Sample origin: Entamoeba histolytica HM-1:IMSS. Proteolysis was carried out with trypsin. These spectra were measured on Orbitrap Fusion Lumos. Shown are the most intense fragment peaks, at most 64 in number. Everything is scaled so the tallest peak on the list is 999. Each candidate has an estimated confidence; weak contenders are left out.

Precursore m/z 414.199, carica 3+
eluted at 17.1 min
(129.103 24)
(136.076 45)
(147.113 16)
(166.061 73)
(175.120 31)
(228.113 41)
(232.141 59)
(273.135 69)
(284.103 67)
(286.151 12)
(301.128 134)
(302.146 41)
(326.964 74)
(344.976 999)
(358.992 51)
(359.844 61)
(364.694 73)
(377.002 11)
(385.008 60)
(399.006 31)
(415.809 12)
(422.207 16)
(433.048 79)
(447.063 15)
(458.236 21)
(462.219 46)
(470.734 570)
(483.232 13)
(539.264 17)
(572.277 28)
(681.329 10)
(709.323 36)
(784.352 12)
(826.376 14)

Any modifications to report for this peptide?
No modification to report.

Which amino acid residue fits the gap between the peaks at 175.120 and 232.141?
A residue mass of 57.021, that of glycine (G), matches the observed gap of 57.021.

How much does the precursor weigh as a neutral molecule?
1239.575 Da; that is (m/z − 1.00728) times 3.

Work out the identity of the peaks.
y_1 +R at 175.120, y_2 +G at 232.141, y_4 +PE at 458.236, y_5 +N at 572.277, y_6^2 +R at 364.694, y_7^2 +D at 422.207, y_8^2 +P at 470.734, y_9^2 +H at 539.264, y_9^3 at 359.844, b_2 +YH at 301.128, y_7-NH3 at 826.376, y_8-NH3^2 at 462.219, a_2 at 273.135, PDRN internal at 483.232, PDRNPE internal at 709.323, imm Y at 136.076

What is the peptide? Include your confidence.
YHPDRNPEGR
Probability: 0.99